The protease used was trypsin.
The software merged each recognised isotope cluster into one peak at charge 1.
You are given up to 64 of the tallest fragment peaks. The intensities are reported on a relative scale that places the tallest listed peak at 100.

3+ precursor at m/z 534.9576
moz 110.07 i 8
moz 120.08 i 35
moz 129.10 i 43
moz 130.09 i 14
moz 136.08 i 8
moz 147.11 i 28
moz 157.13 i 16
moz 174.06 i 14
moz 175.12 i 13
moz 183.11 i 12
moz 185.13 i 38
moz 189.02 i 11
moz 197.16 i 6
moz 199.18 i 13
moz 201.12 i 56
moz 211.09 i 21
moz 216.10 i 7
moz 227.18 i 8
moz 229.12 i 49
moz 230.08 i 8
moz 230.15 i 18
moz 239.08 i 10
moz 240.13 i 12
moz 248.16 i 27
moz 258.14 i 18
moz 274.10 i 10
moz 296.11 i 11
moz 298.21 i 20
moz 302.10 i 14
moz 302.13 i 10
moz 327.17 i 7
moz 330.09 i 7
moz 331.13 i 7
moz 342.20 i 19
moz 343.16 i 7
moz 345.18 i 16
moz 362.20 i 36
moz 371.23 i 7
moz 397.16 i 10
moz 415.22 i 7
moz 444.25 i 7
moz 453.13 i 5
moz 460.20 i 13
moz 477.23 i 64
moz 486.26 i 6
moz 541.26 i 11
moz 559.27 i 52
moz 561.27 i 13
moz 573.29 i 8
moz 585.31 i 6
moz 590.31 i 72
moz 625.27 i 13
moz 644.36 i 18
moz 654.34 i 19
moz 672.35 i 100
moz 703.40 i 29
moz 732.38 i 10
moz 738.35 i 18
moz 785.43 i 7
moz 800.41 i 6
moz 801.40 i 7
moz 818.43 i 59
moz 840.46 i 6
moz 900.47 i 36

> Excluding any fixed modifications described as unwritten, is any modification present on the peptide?
No.

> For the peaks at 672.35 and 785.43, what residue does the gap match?
The gap comes to 113.08. The residue that fits is leucine or isoleucine (L/I), residue mass 113.08.

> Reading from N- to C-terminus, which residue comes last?
Lysine, written K.

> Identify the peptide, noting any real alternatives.
KESVDLLDLLDNTK
Est. probability: 0.99

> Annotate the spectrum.
ion	m/z
y_1-H2O	129.10
y_1-NH3	130.09
y_1	147.11
int LL-CO	199.18
int DL-CO	201.12
int NT	216.10
int LL	227.18
int DL	229.12
int DN	230.08
a_2	230.15
b_2-H2O	240.13
y_2	248.16
b_2	258.14
int SVD	302.13
b_3-H2O	327.17
int DNT	331.13
int DLL	342.20
int LDN	343.16
b_3	345.18
y_3	362.20
int SVDL	415.22
b_4	444.25
y_4-NH3	460.20
y_4	477.23
b_5-H2O	541.26
b_5	559.27
y_5-NH3	573.29
y_5	590.31
a_6	644.36
b_6-H2O	654.34
b_6	672.35
y_6	703.40
b_7	785.43
y_7-H2O	800.41
y_7-NH3	801.40
y_7	818.43
b_8	900.47